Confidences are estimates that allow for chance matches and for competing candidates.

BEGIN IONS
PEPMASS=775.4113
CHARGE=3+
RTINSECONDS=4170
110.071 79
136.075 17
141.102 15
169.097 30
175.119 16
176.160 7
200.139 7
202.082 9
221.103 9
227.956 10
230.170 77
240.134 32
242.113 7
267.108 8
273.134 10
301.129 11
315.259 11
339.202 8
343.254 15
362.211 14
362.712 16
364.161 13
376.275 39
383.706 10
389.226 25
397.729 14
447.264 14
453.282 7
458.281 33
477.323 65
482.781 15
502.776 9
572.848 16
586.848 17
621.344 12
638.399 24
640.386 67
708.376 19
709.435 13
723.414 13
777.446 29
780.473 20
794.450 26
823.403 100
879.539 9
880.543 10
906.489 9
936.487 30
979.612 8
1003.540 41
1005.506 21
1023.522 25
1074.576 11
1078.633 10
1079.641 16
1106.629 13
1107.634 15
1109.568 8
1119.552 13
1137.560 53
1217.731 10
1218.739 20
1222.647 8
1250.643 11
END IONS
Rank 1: (tmt)-IDYSDLSNIAPEHYTK(tmt) [firm]
Mods: a TMT 6/10/11-plex tag on the N-terminus and a TMT 6/10/11-plex tag on K16
Elemental formula: C99[13C]8H164N22[15N]2O33
Calculated monoisotopic mass: 2323.2102 Da
Precursor mass error: +0.8 ppm
Intensity explained: 68%
Cleavages seen: 15 of 15
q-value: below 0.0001
Observed mass: 2323.212 Da
Identified fragments: Imm-H (110.07) | Imm-Y (136.08) | internal-AP-CO (141.10) | internal-AP (169.10) | internal-SN (202.08) | tag ion (230.17) | internal-EH (267.11) | internal-HY-CO (273.13) | internal-HY (301.13) | a1 (315.26) | b1 (343.25) | internal-PEH (364.16) | y1 (376.28) | y4(2+) (389.23) | b2 (458.28) | y2 (477.32) | b3 (621.34) | y3 (640.39) | b4 (708.38) | y4 (777.45) | b5 (823.40) | y5 (906.49) | b6 (936.49) | y6 (1003.54) | b7-H2O (1005.51) | b7 (1023.52) | y7 (1074.58) | a8 (1109.57) | b8-H2O (1119.55) | b8 (1137.56) | a9 (1222.65) | b9 (1250.64)

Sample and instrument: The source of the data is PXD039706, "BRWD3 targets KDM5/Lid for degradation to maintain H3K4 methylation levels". This one is from Drosophila melanogaster. The sample: material: embryos; time: 18-24 h after egg laying; extract: anti-HA immunoprecipitation; mixed conditions: BRWD3-HA IP and Oregon-R control IP, 3 replicates each. Protease for the digest: trypsin. Spectra were recorded on Orbitrap Fusion using HCD fragmentation.